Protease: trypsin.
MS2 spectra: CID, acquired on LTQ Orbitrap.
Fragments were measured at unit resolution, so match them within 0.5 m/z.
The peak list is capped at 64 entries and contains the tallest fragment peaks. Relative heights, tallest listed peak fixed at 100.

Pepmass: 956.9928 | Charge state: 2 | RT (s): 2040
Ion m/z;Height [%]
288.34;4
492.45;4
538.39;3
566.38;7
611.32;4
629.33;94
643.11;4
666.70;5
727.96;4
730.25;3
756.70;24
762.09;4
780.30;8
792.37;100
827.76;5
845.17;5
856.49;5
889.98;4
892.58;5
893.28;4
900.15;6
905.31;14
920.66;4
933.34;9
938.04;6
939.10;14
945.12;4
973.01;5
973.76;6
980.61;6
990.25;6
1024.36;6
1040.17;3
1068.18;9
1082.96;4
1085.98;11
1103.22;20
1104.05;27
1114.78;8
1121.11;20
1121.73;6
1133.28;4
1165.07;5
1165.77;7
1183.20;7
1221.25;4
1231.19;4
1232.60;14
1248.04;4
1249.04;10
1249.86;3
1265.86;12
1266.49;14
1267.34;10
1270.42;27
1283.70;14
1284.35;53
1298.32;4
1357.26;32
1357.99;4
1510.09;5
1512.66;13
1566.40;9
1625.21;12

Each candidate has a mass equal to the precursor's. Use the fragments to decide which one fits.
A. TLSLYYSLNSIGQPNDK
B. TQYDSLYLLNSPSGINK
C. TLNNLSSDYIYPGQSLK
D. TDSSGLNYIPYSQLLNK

TLNNLSSDYIYPGQSLK, candidate C. Match counts for b and y ions: 1 for A, 1 for B, 13 for C and 3 for D.

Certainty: very high, 99%
Fragment assignments: {"y6": 629.33, "y7": 792.37, "y8": 905.31, "y9": 1068.18, "y10": 1183.20, "y11": 1270.42, "y12": 1357.26, "b6": 643.11, "b7": 730.25, "b8": 845.17, "b10": 1121.11, "b11": 1284.35, "b14": 1566.40, "b9-H2O": 990.25, "b10-H2O": 1103.22, "b11-H2O": 1266.49}